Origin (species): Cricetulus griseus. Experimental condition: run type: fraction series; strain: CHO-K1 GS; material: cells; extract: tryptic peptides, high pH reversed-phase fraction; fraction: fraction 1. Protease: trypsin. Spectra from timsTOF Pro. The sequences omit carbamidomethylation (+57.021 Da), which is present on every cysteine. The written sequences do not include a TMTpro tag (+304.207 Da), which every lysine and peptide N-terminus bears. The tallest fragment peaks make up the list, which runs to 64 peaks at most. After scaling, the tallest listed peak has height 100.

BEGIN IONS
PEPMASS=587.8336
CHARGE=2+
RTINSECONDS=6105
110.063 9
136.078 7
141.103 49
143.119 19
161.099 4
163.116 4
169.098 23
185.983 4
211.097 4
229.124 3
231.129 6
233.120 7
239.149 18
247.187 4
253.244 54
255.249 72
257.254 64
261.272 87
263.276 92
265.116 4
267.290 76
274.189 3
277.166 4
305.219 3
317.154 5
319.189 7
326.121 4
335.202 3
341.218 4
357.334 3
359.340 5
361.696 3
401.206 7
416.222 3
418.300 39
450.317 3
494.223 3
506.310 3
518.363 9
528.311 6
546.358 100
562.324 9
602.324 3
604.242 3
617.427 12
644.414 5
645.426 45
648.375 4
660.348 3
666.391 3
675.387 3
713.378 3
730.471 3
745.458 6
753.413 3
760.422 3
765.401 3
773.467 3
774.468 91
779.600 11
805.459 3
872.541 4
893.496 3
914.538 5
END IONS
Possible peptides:
1. LQVEPAVD | fairly confident
PTMs: only the fixed ones; Mass error: -3.4 ppm; Intensity explained: 29%; Neutral mass: 1173.653 Da; Cleavage: one end was not made by the enzyme; Order not fixed by the main ion series: P5-D8
Peaks accounted for:
401.206	y4+
418.300	b1+ +L
546.358	b2+ +Q
645.426	b3+ +V
774.468	b4+ +E
518.363	a2+
617.427	a3+